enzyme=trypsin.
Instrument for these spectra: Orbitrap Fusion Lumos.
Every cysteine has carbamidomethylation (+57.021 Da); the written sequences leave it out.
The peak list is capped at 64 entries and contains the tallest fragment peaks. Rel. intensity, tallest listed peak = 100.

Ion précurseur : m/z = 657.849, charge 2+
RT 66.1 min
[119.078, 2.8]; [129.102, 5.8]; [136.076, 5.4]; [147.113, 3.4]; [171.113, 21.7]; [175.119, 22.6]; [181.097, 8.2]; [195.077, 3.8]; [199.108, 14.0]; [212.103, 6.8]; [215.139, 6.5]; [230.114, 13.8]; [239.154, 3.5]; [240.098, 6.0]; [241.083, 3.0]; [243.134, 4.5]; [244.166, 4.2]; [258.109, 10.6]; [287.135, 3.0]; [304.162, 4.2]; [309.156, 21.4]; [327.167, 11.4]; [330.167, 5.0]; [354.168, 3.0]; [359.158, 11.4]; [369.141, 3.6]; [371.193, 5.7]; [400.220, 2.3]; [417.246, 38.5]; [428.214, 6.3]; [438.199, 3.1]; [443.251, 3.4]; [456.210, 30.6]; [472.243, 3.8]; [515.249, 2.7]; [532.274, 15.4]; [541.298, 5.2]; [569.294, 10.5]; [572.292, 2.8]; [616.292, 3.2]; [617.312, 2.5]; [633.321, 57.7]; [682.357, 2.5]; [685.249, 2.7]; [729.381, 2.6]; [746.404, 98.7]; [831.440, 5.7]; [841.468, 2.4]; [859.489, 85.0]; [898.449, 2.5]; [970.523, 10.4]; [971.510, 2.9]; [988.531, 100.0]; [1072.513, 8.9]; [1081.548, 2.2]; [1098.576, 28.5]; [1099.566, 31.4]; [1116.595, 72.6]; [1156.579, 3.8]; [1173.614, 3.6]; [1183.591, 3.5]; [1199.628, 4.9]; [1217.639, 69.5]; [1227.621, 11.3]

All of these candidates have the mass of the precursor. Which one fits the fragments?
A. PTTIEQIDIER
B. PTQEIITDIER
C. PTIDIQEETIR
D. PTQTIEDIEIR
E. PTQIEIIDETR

Option B.

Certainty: 99%
Explained peaks: [(171.113, "a2"), (175.119, "y1"), (181.097, "b2-H2O"), (199.108, "b2"), (212.103, "internal TQ-H2O"), (215.139, "internal IT"), (230.114, "internal TQ"), (240.098, "internal QE-H2O"), (243.134, "internal EI"), (258.109, "internal QE"), (287.135, "y2-NH3"), (304.162, "y2"), (309.156, "b3-H2O"), (327.167, "b3"), (330.167, "internal ITD"), (359.158, "internal TQE"), (371.193, "internal QEI"), (400.220, "y3-NH3"), (417.246, "y3"), (428.214, "a4"), (438.199, "b4-H2O"), (443.251, "internal IITD"), (456.210, "b4"), (472.243, "internal TQEI"), (515.249, "y4-NH3"), (532.274, "y4"), (541.298, "a5"), (569.294, "b5"), (616.292, "y5-NH3"), (633.321, "y5"), (729.381, "y6-NH3"), (746.404, "y6"), (859.489, "y7"), (898.449, "b8"), (970.523, "y8-H2O"), (971.510, "y8-NH3"), (988.531, "y8"), (1098.576, "y9-H2O"), (1099.566, "y9-NH3"), (1116.595, "y9"), (1199.628, "y10-H2O"), (1217.639, "y10")]